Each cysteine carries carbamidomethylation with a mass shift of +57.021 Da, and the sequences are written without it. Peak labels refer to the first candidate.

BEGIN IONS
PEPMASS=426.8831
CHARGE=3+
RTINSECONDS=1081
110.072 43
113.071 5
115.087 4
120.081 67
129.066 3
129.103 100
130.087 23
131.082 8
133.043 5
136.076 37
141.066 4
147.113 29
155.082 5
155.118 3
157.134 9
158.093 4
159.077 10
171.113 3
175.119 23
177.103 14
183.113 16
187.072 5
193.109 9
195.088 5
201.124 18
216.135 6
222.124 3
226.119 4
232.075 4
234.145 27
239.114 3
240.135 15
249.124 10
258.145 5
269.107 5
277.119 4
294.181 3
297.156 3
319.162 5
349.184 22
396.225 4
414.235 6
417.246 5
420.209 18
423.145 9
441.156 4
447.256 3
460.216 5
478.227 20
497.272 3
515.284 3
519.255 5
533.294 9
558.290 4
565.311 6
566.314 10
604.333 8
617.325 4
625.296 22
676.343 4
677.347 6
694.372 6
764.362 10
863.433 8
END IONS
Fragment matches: {"129.103": "y1-H2O", "130.087": "y1-NH3", "131.082": "a2", "133.043": "immonium C(cam)", "141.066": "b2-H2O", "147.113": "y1", "159.077": "b2", "216.135": "y2-H2O", "234.145": "y2", "258.145": "b5++", "414.235": "GEKV internal", "420.209": "y4", "497.272": "b5-H2O", "515.284": "b5", "533.294": "y5", "604.333": "y6", "764.362": "y7", "863.433": "y8"}
Top hit: TGEKVCALGESK
Reliability: secure, 99%
Modifications: only the fixed ones | Molecular formula: C52H91N15O20S | Mass error: -0.8 ppm | Share of listed intensity explained: 38% | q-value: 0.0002 | Measured neutral mass: 1277.627 Da

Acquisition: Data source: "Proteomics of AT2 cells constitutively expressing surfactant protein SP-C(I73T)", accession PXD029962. The analysed material came from Mus musculus. Conditions of this sample: strain: C57BL/6J; material: isolated lung alveolar type 2 cells; genotype: Sftpc I73T knock-in (I73T/CreERT). Digestion protease: trypsin. Instrument = Q Exactive HF; fragmentation = HCD.